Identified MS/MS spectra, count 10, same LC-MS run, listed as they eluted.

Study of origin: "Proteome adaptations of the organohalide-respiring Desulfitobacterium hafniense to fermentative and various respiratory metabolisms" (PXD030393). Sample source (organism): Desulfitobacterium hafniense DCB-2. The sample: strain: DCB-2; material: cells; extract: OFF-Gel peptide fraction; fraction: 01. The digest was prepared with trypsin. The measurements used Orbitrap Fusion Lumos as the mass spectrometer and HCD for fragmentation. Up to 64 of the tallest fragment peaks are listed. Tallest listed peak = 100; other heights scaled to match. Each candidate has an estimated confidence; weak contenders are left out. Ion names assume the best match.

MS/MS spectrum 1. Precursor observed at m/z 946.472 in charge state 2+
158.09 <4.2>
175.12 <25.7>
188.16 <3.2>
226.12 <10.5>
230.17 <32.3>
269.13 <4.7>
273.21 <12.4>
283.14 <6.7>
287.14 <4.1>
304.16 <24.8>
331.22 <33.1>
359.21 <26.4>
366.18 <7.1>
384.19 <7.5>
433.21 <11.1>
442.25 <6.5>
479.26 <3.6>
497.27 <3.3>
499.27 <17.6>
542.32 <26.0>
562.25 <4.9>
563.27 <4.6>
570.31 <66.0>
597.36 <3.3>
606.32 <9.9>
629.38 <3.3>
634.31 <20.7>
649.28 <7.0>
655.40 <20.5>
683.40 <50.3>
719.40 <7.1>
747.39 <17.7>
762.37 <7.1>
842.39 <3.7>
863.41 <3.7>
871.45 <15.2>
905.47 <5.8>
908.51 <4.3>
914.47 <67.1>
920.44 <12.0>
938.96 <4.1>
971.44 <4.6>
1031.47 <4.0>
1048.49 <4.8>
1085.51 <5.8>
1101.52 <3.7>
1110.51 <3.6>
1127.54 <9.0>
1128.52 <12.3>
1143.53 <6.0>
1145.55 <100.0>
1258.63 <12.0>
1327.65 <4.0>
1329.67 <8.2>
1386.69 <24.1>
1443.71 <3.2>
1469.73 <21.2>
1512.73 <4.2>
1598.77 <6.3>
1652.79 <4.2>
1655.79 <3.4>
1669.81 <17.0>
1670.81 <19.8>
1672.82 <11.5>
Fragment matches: y1 +R (175.12) | y2 +E (304.16) | y3 +E (433.21) | y4 +E (562.25) | y5 +S (649.28) | y6 +L (762.37) | y7 +T (863.41) | y8 +G (920.44) | y9 +Q (1048.49) | y10 +P (1145.55) | y11 +I (1258.63) | y12 +A (1329.67) | y13 +G (1386.69) | b1 +(tmt)-E (359.21) | b3 +M(ox)G (563.27) | b4 +A (634.31) | b5 +I (747.39) | y1-NH3 (158.09) | y2-NH3 (287.14) | y9-NH3 (1031.47) | y10-H2O (1127.54) | y10-NH3 (1128.52) | y14-CH4SO (1469.73) | b2-CH4SO (442.25) | b3-CH4SO (499.27) | b4-CH4SO (570.31) | b5-CH4SO (683.40) | b7-CH4SO (908.51) | a1 (331.22) | a4 (606.32) | a5 (719.40) | p-CH4SO++ (914.47) | internal PQ (226.12) | internal PQG (283.14) | internal PQGT (384.19) | internal PQGTL (497.27) | cleaved tag (230.17)
Best hit: (tmt)-EM(ox)GAIPQGTLSEEER (99%)
Chemical formula: C75[13C]4H131N20[15N]O30S
Protein match: Glutamate--tRNA ligase (gltX, Q250Q8)
Position in protein: 342-356
Protein's organism: Desulfitobacterium hafniense

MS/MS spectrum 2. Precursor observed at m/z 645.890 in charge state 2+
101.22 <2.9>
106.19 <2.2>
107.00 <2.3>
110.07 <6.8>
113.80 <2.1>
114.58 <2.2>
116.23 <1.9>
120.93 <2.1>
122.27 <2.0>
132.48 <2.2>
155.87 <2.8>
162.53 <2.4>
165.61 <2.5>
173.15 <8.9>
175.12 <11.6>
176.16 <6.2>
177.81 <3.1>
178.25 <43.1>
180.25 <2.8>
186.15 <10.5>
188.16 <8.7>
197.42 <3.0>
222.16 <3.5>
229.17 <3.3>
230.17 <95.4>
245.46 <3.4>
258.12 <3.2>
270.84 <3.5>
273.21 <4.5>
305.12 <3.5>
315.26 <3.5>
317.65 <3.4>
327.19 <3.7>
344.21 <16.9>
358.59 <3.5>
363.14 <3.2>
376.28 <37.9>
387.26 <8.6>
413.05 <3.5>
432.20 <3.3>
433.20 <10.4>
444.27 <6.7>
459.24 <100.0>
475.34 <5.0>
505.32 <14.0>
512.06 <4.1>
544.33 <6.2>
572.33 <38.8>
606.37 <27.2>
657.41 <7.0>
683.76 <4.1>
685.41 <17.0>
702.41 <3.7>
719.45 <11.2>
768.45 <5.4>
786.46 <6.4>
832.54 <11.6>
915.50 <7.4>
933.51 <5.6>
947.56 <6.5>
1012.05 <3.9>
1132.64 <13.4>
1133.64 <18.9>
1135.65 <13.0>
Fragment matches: y1 +K(tmt) (376.28) | y2 +E (505.32) | y3 +T (606.37) | y4 +I (719.45) | y5 +I (832.54) | y6 +D (947.56) | b1 +(tmt)-N (344.21) | b2 +D (459.24) | b3 +I (572.33) | b4 +I (685.41) | b5 +T (786.46) | b6 +E (915.50) | b5-H2O (768.45) | a3 (544.33) | a4 (657.41) | cleaved tag (230.17)
Best hit: (tmt)-NDIITEK(tmt) (99%)
Chemical formula: C51[13C]8H101N11[15N]2O18
Protein match: Uncharacterized protein (Dhaf_2923, B8FYM3)
Position in protein: 302-308
Protein's organism: Desulfitobacterium hafniense

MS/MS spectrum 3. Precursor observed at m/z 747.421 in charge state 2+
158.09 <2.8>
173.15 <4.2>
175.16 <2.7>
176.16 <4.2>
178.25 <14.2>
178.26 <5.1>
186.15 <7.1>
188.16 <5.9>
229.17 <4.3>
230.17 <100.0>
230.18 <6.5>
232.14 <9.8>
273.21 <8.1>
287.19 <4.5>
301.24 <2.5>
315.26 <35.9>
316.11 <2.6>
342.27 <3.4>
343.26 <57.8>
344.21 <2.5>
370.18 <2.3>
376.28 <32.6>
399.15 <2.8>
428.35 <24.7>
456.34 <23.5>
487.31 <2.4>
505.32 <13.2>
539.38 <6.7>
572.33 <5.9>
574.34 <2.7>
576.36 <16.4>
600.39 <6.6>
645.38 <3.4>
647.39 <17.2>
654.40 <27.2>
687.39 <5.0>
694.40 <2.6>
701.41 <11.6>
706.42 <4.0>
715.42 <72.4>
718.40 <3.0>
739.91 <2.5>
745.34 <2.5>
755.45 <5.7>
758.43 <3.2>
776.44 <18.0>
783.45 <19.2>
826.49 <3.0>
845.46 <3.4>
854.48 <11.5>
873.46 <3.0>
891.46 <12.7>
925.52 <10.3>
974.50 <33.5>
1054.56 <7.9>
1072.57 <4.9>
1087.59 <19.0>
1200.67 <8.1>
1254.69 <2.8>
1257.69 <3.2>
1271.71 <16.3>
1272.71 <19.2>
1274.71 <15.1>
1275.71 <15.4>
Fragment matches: y1 +K(tmt) (376.28) | y2 +E (505.32) | y3 +A (576.36) | y4 +A (647.39) | y5 +E (776.44) | y6 +D (891.46) | b1 +(tmt)-L (343.26) | b2 +I (456.34) | b4 +M(ox)D (718.40) | y2-H2O (487.31) | y5-H2O (758.43) | y6-H2O (873.46) | y7-CH4SO (974.50) | y8-CH4SO (1087.59) | b3-CH4SO (539.38) | b4-CH4SO (654.40) | b5-CH4SO (783.45) | b6-CH4SO (854.48) | b7-CH4SO (925.52) | b8-CH4SO (1054.56) | a1 (315.26) | a2 (428.35) | p-CH4SO++ (715.42) | internal DEA (316.11) | cleaved tag (230.17)
Best hit: (tmt)-LIM(ox)DEAAEK(tmt) (99%)
Chemical formula: C59[13C]8H114N12[15N]2O21S
Protein match: DUF4367 domain-containing protein (Dhaf_3329, B8G2J7)
Position in protein: 24-32
Protein's organism: Desulfitobacterium hafniense

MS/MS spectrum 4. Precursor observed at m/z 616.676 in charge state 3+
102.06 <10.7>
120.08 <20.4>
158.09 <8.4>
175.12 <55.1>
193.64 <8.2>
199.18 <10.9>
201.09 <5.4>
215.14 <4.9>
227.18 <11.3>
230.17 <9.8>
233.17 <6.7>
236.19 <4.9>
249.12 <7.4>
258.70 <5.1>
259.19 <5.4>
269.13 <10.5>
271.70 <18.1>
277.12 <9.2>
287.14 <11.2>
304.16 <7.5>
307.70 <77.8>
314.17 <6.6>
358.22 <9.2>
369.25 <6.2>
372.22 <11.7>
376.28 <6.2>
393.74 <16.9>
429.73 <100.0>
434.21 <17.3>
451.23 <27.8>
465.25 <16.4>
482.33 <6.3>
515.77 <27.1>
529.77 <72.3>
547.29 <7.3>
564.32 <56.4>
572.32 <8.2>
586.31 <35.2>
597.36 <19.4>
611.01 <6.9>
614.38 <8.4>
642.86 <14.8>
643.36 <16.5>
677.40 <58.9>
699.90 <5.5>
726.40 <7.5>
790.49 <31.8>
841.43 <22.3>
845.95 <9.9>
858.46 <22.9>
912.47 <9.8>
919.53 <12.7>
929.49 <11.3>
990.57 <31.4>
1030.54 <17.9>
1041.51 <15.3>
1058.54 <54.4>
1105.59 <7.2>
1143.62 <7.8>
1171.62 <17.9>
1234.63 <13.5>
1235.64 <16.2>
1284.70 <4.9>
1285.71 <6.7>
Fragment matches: y1 +R (175.12) | y2 +E (304.16) | y3 +F (451.23) | y4 +L (564.32) | y5 +I (677.40) | y6 +I (790.49) | y7 +E (919.53) | y8 +A (990.57) | y9 +D (1105.59) | y10 +E (1234.63) | b1++ +(tmt)-R (193.64) | b3 +LD (614.38) | b3++ (307.70) | b4++ +E (372.22) | b5 +D (858.46) | b5++ (429.73) | b6 +A (929.49) | b6++ (465.25) | b7 +E (1058.54) | b7++ (529.77) | b8 +I (1171.62) | b8++ (586.31) | b9 +I (1284.70) | b9++ (642.86) | y1-NH3 (158.09) | y2-NH3 (287.14) | y3-NH3 (434.21) | y4-NH3 (547.29) | b2-NH3 (482.33) | b3-NH3 (597.36) | b4-NH3 (726.40) | b5-NH3 (841.43) | b6-NH3 (912.47) | b7-NH3 (1041.51) | a7 (1030.54) | a8 (1143.62) | internal II-CO (199.18) | internal AE (201.09) | internal II (227.18) | internal FE-CO (249.12) | internal FE (277.12) | internal AEI (314.17) | imm E (102.06) | imm F (120.08) | cleaved tag (230.17) | b9++ M+1 (643.36) | y10 M+1 (1235.64) | b9 M+1 (1285.71)
Best hit: (tmt)-RLDEDAEIILFER (99%)
Chemical formula: C79[13C]4H135N20[15N]O26
Protein match: FAD-dependent pyridine nucleotide-disulphide oxidoreductase (Dhaf_1505, B8FP32)
Position in protein: 23-35
Protein's organism: Desulfitobacterium hafniense

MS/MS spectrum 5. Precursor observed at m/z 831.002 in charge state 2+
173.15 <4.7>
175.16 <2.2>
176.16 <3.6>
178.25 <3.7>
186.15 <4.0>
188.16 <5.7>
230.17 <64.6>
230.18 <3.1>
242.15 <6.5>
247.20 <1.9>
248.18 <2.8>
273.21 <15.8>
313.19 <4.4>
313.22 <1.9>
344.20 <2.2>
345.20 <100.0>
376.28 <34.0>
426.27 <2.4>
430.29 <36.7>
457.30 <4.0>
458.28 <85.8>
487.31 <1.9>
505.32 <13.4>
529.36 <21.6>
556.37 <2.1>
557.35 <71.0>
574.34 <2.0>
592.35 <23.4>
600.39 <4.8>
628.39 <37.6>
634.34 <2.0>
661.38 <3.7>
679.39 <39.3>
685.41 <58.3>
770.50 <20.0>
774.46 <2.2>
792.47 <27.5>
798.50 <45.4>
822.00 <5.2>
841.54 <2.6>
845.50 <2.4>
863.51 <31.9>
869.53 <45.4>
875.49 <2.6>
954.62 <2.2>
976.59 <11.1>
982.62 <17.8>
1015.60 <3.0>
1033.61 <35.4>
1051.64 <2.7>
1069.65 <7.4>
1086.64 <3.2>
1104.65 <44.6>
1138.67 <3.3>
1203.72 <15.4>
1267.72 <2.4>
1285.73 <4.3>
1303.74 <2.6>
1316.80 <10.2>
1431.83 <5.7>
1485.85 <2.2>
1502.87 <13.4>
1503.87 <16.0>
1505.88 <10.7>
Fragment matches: y1 +K(tmt) (376.28) | y2 +E (505.32) | y3 +S (592.35) | y4 +S (679.39) | y5 +L (792.47) | y6 +A (863.51) | y7 +L (976.59) | y8 +G (1033.61) | y9 +A (1104.65) | y10 +V (1203.72) | y11 +L (1316.80) | b1 +(tmt)-D (345.20) | b2 +L (458.28) | b3 +V (557.35) | b4 +A (628.39) | b5 +G (685.41) | b6 +L (798.50) | b7 +A (869.53) | b8 +L (982.62) | b9 +S (1069.65) | b11 +SE (1285.73) | y2-H2O (487.31) | y3-H2O (574.34) | y4-H2O (661.38) | y5-H2O (774.46) | y6-H2O (845.50) | y8-H2O (1015.60) | y9-H2O (1086.64) | b9-H2O (1051.64) | b10-H2O (1138.67) | b11-H2O (1267.72) | a2 (430.29) | a3 (529.36) | a4 (600.39) | a6 (770.50) | a7 (841.54) | a8 (954.62) | p-H2O++ (822.00) | internal AGL (242.15) | internal AGLA (313.19) | cleaved tag (230.17)
Best hit: (tmt)-DLVAGLALSSEK(tmt) (99%)
Chemical formula: C68[13C]8H131N15[15N]2O23
Protein match: Methyl-accepting chemotaxis sensory transducer (Dhaf_0283, B8G0T2)
Position in protein: 232-243
Protein's organism: Desulfitobacterium hafniense

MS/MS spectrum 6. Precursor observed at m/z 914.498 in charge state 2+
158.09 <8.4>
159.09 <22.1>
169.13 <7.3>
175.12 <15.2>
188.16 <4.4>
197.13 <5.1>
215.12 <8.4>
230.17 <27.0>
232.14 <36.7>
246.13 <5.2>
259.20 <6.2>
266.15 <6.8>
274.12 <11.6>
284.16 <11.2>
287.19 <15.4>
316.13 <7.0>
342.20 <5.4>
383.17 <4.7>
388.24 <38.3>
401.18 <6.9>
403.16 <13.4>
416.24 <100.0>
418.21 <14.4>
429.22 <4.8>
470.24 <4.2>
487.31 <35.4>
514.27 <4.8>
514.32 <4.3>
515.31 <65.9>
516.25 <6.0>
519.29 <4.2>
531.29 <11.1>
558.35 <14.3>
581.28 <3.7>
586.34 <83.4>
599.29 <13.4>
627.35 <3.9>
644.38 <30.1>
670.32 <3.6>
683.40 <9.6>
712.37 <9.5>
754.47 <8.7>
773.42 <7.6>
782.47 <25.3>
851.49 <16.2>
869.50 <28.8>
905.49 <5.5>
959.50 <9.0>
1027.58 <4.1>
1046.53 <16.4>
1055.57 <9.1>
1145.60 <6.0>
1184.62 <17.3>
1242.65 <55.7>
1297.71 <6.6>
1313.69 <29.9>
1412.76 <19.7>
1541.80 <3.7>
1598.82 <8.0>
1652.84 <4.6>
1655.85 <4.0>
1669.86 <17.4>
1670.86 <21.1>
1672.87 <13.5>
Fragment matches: y1 +R (175.12) | y2 +G (232.14) | y4 +GE (418.21) | y5 +L (531.29) | y6 +L (644.38) | y7 +E (773.42) | y8 +W (959.50) | y9 +S (1046.53) | y10 +V (1145.60) | y11 +P (1242.65) | y12 +A (1313.69) | y13 +V (1412.76) | y14 +E (1541.80) | b1 +(tmt)-G (287.19) | b2 +E (416.24) | b3 +V (515.31) | b4 +A (586.34) | b5 +P (683.40) | b6 +V (782.47) | b7 +S (869.50) | b8 +W (1055.57) | b9 +E (1184.62) | b10 +L (1297.71) | y1-NH3 (158.09) | y2-NH3 (215.12) | y4-NH3 (401.18) | y5-NH3 (514.27) | y6-NH3 (627.35) | b7-H2O (851.49) | a1 (259.20) | a2 (388.24) | a3 (487.31) | a4 (558.35) | a6 (754.47) | a8 (1027.58) | p-H2O++ (905.49) | internal PV-CO (169.13) | internal PV (197.13) | internal SW-CO (246.13) | internal PVS-H2O (266.15) | internal SW (274.12) | internal PVS (284.16) | internal WE (316.13) | internal SWE (403.16) | internal WEL (429.22) | internal PVSW (470.24) | internal SWEL (516.25) | internal PVSWE (599.29) | internal PVSWEL (712.37) | imm W (159.09) | cleaved tag (230.17)
Best hit: (tmt)-GEVAPVSWELLGEGR (99%)
Chemical formula: C79[13C]4H131N20[15N]O25
Protein match: Electron transfer flavoprotein alpha/beta-subunit (Dhaf_2775, B8FX80)
Position in protein: 107-121
Protein's organism: Desulfitobacterium hafniense

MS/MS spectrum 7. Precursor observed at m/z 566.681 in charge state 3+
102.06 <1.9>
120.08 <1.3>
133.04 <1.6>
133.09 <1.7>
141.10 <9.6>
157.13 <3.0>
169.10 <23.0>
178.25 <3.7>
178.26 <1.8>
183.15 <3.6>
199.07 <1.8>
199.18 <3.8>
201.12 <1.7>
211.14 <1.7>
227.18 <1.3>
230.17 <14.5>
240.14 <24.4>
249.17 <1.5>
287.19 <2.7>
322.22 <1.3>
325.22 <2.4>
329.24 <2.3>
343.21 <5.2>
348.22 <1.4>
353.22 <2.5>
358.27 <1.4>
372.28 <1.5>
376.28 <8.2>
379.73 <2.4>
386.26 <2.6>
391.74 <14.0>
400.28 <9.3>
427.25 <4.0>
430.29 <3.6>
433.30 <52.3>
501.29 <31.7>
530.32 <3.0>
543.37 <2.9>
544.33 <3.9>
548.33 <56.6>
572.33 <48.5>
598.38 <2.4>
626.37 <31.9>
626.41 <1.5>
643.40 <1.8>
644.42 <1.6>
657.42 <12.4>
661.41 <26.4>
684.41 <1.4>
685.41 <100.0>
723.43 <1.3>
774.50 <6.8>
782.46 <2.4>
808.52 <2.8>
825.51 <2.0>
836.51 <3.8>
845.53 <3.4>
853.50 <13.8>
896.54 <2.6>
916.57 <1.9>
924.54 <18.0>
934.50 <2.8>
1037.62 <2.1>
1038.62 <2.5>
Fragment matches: y1 +K(tmt) (376.28) | y2 +G (433.30) | y3 +D (548.33) | y4 +L (661.41) | y5 +L (774.50) | y6 +A (845.53) | y7 +A (916.57) | b1 +(tmt)-G (287.19) | b2 +V (386.26) | b3 +D (501.29) | b4 +A (572.33) | b5 +L (685.41) | b6 +P (782.46) | b7 +A (853.50) | b8 +A (924.54) | b9 +L (1037.62) | y3-H2O (530.32) | y4-H2O (643.40) | a2 (358.27) | a4 (544.33) | a5 (657.42) | a7 (825.51) | a8 (896.54) | internal PA-CO (141.10) | internal PA (169.10) | internal LP-CO (183.15) | internal LL-CO (199.18) | internal LP (211.14) | internal LL (227.18) | internal PAA (240.14) | internal ALPA (353.22) | cleaved tag (230.17) | b9 M+1 (1038.62)
Best hit: (tmt)-GVDALPAALLDGK(tmt) (99%)
Chemical formula: C71[13C]8H134N16[15N]2O22
Protein match: Arsenical resistance operon trans-acting repressor ArsD (Dhaf_1190, B8G133)
Position in protein: 69-81
Protein's organism: Desulfitobacterium hafniense

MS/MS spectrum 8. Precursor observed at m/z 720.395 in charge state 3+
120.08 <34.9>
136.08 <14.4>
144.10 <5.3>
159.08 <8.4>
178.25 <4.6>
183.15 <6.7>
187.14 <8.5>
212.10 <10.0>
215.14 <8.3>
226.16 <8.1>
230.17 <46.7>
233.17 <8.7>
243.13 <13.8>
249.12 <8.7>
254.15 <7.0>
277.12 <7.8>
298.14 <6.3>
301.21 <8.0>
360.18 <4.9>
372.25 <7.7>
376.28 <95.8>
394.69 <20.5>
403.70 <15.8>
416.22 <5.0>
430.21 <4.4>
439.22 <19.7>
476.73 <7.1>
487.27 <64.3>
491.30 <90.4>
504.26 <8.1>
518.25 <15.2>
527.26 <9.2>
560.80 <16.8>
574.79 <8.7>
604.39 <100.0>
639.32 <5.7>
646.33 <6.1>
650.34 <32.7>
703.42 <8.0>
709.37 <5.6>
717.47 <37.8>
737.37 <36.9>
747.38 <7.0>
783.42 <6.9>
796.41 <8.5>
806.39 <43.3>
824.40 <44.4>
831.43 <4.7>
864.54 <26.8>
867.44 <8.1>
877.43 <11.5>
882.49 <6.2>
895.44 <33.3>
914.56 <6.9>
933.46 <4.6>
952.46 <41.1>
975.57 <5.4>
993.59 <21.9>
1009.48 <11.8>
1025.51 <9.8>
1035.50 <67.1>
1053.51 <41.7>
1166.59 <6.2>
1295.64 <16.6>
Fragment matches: y1 +K(tmt) (376.28) | y2 +D (491.30) | y3 +L (604.39) | y4 +L (717.47) | y5 +F (864.54) | y6 +E (993.59) | b1 +(tmt)-A (301.21) | b2 +A (372.25) | b3 +D (487.27) | b4 +Y (650.34) | b5 +S (737.37) | b6 +S (824.40) | b7 +A (895.44) | b8 +G (952.46) | b9 +T (1053.51) | b10 +I (1166.59) | b11 +E (1295.64) | y6-H2O (975.57) | b6-H2O (806.39) | b7-H2O (877.43) | b9-H2O (1035.50) | a5 (709.37) | a6 (796.41) | a7 (867.44) | a9 (1025.51) | internal SA (159.08) | internal TI-CO (187.14) | internal TI (215.14) | internal IE (243.13) | internal EF-CO (249.12) | internal EF (277.12) | imm F (120.08) | imm Y (136.08) | cleaved tag (230.17)
Best hit: (tmt)-AADYSSAGTIEFLLDK(tmt) (99%)
Chemical formula: C92[13C]8H157N19[15N]2O31
Protein match: Biotin carboxylase (Dhaf_3507, B8FQ64)
Position in protein: 265-280
Protein's organism: Desulfitobacterium hafniense

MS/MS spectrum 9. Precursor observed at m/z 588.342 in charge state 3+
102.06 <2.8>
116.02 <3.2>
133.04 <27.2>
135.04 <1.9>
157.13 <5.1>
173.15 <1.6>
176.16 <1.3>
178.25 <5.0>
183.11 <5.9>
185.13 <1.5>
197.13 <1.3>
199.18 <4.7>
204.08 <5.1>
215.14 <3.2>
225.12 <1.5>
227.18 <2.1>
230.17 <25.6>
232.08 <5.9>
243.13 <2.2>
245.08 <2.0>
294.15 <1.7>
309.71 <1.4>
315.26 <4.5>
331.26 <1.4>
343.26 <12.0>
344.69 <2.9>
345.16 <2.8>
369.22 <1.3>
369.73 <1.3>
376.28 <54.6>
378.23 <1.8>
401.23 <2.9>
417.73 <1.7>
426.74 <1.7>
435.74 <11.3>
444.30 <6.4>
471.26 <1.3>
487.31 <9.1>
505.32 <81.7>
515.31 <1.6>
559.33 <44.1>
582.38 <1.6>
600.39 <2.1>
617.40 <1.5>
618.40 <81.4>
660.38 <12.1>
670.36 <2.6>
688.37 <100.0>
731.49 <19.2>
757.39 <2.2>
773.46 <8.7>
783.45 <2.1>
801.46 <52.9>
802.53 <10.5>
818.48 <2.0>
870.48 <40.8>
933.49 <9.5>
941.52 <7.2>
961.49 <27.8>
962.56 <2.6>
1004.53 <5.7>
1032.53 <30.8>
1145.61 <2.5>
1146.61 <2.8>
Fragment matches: y1 +K(tmt) (376.28) | y2 +E (505.32) | y3 +L (618.40) | y3++ (309.71) | y4 +I (731.49) | y5 +A (802.53) | y6 +C(cam) (962.56) | b1 +(tmt)-I (343.26) | b2 +T (444.30) | b3 +D (559.33) | b4 +E (688.37) | b5 +L (801.46) | b6 +C(cam) (961.49) | b7 +A (1032.53) | b8 +I (1145.61) | y2-H2O (487.31) | y3-H2O (600.39) | b4-H2O (670.36) | b5-H2O (783.45) | a1 (315.26) | a4 (660.38) | a5 (773.46) | a6 (933.49) | a7 (1004.53) | internal AI-CO (157.13) | internal AI (185.13) | internal IL-CO (199.18) | internal C(cam)A-CO (204.08) | internal EL-CO (215.14) | internal EL-H2O (225.12) | internal IL (227.18) | internal C(cam)A (232.08) | internal EL (243.13) | internal DE (245.08) | internal LC(cam)A (345.16) | imm E (102.06) | imm C(cam) (133.04) | cleaved tag (230.17) | b8 M+1 (1146.61)
Best hit: (tmt)-ITDELC(cam)AILEK(tmt) (99%)
Chemical formula: C72[13C]8H137N15[15N]2O24S
Protein match: Lysine 2,3-aminomutase YodO family protein (Dhaf_1337, B8G275)
Position in protein: 256-266
Protein's organism: Desulfitobacterium hafniense

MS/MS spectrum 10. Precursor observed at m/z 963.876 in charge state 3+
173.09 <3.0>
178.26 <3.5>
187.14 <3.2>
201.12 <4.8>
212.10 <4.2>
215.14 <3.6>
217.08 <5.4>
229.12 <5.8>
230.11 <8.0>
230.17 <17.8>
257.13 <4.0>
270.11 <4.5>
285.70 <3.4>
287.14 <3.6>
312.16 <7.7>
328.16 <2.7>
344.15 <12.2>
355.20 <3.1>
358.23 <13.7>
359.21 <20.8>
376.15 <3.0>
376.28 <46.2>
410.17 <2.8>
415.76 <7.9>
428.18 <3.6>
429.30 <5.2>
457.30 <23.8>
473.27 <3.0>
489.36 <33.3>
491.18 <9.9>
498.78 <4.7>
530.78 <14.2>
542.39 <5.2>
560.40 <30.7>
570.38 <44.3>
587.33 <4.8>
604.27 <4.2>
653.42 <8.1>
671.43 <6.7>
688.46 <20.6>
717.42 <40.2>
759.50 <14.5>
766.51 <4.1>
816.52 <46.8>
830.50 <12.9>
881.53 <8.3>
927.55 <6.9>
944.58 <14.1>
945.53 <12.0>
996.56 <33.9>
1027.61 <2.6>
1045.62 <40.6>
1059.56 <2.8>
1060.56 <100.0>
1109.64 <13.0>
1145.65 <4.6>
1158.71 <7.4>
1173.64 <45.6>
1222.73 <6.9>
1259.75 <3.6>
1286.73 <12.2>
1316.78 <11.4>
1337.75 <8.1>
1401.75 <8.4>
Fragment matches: y1 +K(tmt) (376.28) | y2 +L (489.36) | y3 +A (560.40) | y4 +Q (688.46) | y5 +A (759.50) | y6 +G (816.52) | y7 +Q (944.58) | y8 +T (1045.62) | y9 +I (1158.71) | y10 +T (1259.75) | y11 +G (1316.78) | b1 +(tmt)-Q (358.23) | b2 +V (457.30) | b3 +I (570.38) | b4 +M(ox) (717.42) | b5 +I (830.50) | b6 +D (945.53) | b7 +D (1060.56) | b8 +I (1173.64) | b9 +I (1286.73) | b10 +D (1401.75) | y4-NH3 (671.43) | y7-NH3 (927.55) | y8-H2O (1027.61) | b4-CH4SO (653.42) | b5-CH4SO (766.51) | b6-CH4SO (881.53) | b7-CH4SO (996.56) | b8-CH4SO (1109.64) | b9-CH4SO (1222.73) | b10-CH4SO (1337.75) | a2 (429.30) | a3 (542.39) | a8 (1145.65) | internal TA (173.09) | internal TI-CO (187.14) | internal ID-CO (201.12) | internal TQ-H2O (212.10) | internal TI (215.14) | internal DT (217.08) | internal ID (229.12) | internal TQ (230.11) | internal QGA (257.13) | internal TQG (287.14) | internal GAQA (328.16) | internal IDD (344.15) | internal M(ox)ID (376.15) | internal M(ox)IDD (491.18) | cleaved tag (230.17)
Best hit: (tmt)-QVIM(ox)IDDIIDTAGTITQGAQALK(tmt) (99%)
Chemical formula: C120[13C]8H219N29[15N]2O41S
Protein match: Ribose-phosphate pyrophosphokinase (prs, B8FY56)
Position in protein: 215-237
Protein's organism: Desulfitobacterium hafniense